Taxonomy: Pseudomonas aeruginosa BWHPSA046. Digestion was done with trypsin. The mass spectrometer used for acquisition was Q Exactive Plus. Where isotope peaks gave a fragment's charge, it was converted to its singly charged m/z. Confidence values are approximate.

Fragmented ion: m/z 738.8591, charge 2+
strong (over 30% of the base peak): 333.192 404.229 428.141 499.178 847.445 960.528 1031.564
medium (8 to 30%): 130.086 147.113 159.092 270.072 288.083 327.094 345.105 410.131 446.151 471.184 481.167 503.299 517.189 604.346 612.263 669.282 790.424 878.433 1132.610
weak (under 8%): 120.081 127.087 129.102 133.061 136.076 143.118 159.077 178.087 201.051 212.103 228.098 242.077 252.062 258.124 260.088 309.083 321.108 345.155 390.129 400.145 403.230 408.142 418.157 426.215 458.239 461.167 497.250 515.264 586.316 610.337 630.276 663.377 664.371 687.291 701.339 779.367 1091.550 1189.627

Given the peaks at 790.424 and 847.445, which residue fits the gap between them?
The gap is 57.021, which matches glycine (G), residue mass 57.021.

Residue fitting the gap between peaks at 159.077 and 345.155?
The step is 186.078; tryptophan (W) has residue mass 186.079 and matches it.

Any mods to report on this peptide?
Yes, it bears carbamidomethylation on the N-terminus.

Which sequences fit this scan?
[+57.0215]-TWGDLGLTGDWAK [high, 85%]; or TWGD[+57.0215]LGLTGDWAK [very low, 5%]
The fragments leave the site open.

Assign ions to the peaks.
129.102 = y1-H2O+, 130.086 = y1-NH3+, 147.113 = y1+, 159.077 = b1+, 159.092 = immonium W, 345.155 = b2+, 404.229 = y3+, 630.276 = b5+, 790.424 = y7+, 847.445 = y8+, 960.528 = y9+

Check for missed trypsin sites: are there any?
Missed sites: 0.